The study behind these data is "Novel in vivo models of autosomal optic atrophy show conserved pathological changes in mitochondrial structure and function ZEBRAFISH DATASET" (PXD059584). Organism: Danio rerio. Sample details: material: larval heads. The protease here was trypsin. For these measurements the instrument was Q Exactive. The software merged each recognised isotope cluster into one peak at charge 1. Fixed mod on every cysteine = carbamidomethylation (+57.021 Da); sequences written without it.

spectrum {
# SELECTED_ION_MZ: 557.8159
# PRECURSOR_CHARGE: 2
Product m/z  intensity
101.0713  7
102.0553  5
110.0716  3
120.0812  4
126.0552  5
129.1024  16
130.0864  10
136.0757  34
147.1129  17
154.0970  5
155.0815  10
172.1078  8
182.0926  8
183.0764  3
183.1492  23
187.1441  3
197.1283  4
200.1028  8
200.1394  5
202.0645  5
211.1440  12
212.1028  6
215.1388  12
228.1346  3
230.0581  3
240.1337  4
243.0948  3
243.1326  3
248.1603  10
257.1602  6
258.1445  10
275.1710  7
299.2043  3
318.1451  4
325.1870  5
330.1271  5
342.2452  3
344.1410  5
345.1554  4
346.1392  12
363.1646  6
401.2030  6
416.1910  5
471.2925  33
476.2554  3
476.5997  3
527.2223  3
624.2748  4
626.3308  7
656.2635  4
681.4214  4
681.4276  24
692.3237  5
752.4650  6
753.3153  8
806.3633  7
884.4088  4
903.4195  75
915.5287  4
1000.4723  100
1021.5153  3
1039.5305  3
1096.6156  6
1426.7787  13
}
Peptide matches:
- QAYAPLPVQK: secure, 99%
Modifications: none
Molecular formula: C52H83N13O14
Theoretical neutral mass: 1113.6182 Da
Intensity explained: 38%
Cleavages seen: 6 of 9
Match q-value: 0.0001
From protein: Apolipoprotein B-100 (apoba, A0A8N7T7N7)
Neutral mass: 1113.617 Da
Stretches of unproven order: Q1-A2, P5-L6, P7-V8
Fragment assignments: 147.11 is y1; 275.17 is y2; 471.29 is y4; 681.43 is y6; 752.47 is y7; 915.53 is y8; 200.10 is b2; 363.16 is b3; 129.10 is y1-H2O; 130.09 is y1-NH3; 257.16 is y2-H2O; 258.14 is y2-NH3; 182.09 is b2-H2O; 183.08 is b2-NH3; 345.16 is b3-H2O; 346.14 is b3-NH3; 416.19 is b4-H2O; 626.33 is b6-H2O; 101.07 is a1; 172.11 is a2; 325.19 is int PVQ; 136.08 is Y immonium